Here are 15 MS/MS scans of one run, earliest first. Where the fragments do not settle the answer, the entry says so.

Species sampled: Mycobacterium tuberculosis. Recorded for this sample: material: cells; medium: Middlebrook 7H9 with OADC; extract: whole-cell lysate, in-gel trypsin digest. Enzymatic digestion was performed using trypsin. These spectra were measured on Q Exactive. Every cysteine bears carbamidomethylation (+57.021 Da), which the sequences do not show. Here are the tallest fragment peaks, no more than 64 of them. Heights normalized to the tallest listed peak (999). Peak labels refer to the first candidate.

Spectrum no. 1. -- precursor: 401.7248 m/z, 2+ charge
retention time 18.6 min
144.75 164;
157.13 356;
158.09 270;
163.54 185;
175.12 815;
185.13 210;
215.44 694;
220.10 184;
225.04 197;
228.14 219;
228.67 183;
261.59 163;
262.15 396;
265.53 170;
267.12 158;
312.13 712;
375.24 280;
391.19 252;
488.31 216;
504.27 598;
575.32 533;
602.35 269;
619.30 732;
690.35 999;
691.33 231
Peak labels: y1-17 (158.09) | y1 (175.12) | b3 (228.14) | y3 (391.19) | y4 (504.27) | y5 (575.32)
Call: AGVALTDR - fair
Neutral mass: 801.435 Da

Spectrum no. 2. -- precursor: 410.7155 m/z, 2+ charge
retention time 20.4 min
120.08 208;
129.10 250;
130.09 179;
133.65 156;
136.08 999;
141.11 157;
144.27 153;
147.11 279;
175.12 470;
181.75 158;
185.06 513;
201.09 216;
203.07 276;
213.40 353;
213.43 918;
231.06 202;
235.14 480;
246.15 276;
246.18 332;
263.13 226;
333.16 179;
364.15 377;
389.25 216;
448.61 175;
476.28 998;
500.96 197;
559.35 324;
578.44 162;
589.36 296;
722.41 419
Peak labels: nothing assigned
Call: unidentified
Neutral mass: 819.416 Da

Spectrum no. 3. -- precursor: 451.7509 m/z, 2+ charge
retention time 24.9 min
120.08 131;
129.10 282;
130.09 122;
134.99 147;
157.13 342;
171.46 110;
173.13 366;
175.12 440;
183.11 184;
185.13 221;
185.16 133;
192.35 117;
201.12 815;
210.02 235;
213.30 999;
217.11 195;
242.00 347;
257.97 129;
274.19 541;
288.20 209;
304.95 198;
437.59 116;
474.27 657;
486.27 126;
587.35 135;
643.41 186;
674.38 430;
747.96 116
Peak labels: y1 (175.12) | a2 (201.12) | y2 (274.19) | y4 (474.27) | y5 (587.35) | y6 (674.38)
Call: EVSIAEVR - good
Mods: none
Monoisotopic mass: 901.4869 Da
Precursor error: +0.4 ppm
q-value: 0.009
From protein: Homoserine dehydrogenase (hom, P9WPX1)
Neutral mass: 901.487 Da
Order taken from the database: E1-V2, A5-E6

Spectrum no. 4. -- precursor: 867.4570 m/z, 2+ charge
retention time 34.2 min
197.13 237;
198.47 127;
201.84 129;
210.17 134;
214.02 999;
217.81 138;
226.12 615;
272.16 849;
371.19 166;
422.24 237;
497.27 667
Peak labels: nothing assigned
Call: unassigned
Neutral mass: 1732.899 Da

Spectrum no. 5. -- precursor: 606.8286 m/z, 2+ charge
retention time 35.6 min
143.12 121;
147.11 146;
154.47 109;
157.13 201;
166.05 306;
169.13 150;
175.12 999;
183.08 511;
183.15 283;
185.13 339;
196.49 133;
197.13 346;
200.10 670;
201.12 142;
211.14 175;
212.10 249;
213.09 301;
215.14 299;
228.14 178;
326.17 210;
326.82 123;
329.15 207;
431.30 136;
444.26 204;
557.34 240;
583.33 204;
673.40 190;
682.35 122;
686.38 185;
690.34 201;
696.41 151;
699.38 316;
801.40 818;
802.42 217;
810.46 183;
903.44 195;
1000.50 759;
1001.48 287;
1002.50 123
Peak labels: nothing assigned
Call: no confident match
Neutral mass: 1211.643 Da

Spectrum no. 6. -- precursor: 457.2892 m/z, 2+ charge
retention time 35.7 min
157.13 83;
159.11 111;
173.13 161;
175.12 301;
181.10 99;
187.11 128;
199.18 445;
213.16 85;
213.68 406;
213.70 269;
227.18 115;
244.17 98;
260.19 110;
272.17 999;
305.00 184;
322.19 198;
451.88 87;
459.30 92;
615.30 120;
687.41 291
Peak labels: nothing assigned
Call: no confident match
Neutral mass: 912.564 Da

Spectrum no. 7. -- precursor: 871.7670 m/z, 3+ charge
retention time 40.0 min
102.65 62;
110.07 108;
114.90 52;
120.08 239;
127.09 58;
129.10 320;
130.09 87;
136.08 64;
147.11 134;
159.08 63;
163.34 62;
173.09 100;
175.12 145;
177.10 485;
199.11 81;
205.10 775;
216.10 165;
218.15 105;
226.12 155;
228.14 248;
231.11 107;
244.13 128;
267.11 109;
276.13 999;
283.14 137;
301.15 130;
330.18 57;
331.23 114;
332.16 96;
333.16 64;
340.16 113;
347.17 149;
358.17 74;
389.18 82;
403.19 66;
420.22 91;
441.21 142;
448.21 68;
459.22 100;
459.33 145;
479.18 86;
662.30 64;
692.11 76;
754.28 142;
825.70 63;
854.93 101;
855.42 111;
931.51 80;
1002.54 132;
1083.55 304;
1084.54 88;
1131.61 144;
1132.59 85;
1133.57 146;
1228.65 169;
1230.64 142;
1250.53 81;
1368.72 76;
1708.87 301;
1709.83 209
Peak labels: nothing assigned
Call: no confident match
Neutral mass: 2612.279 Da

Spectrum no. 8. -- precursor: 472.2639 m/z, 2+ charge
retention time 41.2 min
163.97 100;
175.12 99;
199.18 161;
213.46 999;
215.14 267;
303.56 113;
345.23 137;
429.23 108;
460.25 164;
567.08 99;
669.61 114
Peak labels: y1 (175.12) | b2 (215.14) | b4 (429.23)
Call: TLDVTAAPR - tentative
Neutral mass: 942.513 Da

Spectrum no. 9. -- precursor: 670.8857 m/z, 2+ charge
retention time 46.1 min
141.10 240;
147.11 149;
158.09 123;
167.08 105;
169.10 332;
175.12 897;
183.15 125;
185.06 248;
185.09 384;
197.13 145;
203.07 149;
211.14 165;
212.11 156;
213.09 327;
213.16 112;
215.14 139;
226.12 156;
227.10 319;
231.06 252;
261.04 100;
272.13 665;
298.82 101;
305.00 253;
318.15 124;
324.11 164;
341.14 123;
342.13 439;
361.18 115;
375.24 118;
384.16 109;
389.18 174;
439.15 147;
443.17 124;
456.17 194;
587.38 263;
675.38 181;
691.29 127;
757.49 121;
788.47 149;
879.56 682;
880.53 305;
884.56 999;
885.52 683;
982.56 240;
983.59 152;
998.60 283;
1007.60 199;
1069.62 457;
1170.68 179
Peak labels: nothing assigned
Call: no reliable match
Neutral mass: 1339.757 Da
Several fragments fit a peptide of similar m/z: DPENPTVVLTVR [z=2] - y1 (175.12) | b2 (213.09) | b3 (342.13) | y3 (375.24) | b4 (456.17) | y5 (587.38) | y9 (998.60)

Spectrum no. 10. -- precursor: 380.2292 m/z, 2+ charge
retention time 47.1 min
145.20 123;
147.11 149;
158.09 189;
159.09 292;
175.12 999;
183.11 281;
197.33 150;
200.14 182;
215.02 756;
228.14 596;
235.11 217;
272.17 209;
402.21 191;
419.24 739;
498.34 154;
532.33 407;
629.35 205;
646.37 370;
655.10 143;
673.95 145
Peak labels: nothing assigned
Call: unassigned
Neutral mass: 758.444 Da

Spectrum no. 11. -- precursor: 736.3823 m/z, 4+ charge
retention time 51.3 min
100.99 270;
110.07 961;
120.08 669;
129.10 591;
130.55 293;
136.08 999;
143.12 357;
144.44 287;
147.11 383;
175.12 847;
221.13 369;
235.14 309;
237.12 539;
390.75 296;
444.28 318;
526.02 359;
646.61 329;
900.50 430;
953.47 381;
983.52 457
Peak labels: nothing assigned
Call: unassigned
Neutral mass: 2941.500 Da

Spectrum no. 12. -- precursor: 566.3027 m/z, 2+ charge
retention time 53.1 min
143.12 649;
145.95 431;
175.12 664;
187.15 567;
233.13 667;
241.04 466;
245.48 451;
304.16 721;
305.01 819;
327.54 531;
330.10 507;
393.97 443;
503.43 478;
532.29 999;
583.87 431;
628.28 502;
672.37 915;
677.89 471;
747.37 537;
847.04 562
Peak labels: nothing assigned
Call: unknown
Neutral mass: 1130.591 Da

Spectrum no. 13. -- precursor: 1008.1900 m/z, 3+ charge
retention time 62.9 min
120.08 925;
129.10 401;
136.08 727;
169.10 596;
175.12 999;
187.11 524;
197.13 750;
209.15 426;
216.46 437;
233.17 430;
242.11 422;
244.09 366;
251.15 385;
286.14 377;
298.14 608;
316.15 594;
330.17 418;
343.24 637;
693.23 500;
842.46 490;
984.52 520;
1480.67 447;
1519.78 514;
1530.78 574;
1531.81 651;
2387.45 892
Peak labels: nothing assigned
Call: none found
Neutral mass: 3021.548 Da

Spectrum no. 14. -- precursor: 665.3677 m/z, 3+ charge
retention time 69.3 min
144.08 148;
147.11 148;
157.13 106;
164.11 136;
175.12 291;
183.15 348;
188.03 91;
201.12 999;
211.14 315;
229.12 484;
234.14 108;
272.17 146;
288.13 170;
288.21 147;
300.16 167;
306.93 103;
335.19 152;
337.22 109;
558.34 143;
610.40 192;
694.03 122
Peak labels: nothing assigned
Call: unassigned
Neutral mass: 1993.081 Da

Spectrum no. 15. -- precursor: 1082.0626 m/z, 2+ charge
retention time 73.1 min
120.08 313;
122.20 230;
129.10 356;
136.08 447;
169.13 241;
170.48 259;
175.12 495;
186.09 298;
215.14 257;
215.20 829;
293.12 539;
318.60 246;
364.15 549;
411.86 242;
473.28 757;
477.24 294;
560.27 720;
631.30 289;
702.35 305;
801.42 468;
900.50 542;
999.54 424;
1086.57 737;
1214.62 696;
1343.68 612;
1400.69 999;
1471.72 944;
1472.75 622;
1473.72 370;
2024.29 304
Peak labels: nothing assigned
Call: unknown
Neutral mass: 2162.111 Da